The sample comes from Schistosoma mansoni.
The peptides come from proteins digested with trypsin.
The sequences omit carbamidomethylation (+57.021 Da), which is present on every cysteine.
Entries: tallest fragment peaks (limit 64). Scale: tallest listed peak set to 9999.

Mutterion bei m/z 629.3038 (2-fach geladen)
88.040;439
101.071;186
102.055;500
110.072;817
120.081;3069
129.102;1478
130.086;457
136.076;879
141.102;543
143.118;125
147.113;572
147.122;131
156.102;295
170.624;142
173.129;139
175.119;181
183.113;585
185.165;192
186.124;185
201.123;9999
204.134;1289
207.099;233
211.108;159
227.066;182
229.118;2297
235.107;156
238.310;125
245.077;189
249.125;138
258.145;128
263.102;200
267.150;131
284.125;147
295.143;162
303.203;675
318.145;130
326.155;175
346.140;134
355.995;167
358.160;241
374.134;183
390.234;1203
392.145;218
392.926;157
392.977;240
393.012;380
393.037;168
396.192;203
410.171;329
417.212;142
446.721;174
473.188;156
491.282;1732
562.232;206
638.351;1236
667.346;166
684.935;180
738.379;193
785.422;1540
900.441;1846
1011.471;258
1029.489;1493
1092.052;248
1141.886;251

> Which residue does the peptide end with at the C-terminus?
Lysine (K)

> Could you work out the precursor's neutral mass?
1256.593 Da, obtained as 2 × (m/z − 1.00728).

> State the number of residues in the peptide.
11 residues long.

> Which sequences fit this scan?
DLEDFFTSVGK
Posterior probability: 99%

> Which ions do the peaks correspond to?
y(1) 147.11
y(2) 204.13
y(3) 303.20
y(4) 390.23
y(5) 491.28
y(6) 638.35
y(7) 785.42
y(8) 900.44
y(9) 1029.49
b(2) 229.12
b(3) 358.16
b(4) 473.19
y(1)-H2O 129.10
y(1)-NH3 130.09
y(2)-H2O 186.12
y(9)-H2O 1011.47
b(2)-H2O 211.11
a(1) 88.04
a(2) 201.12
int(ED-H2O) 227.07
int(DF-CO) 235.11
int(ED) 245.08
int(FT) 249.13
int(DF) 263.10
int(FF-CO) 267.15
int(FF) 295.14
int(EDF-H2O) 374.13
int(EDF) 392.15
int(FFT) 396.19
int(DFF) 410.17
imm. E 102.06
imm. F 120.08

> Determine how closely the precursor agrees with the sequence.
The mass error is +0.4 ppm, as the calculated m/z is 629.3035.

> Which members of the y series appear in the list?
y1, y2, y3, y4, y5, y6, y7, y8 and y9.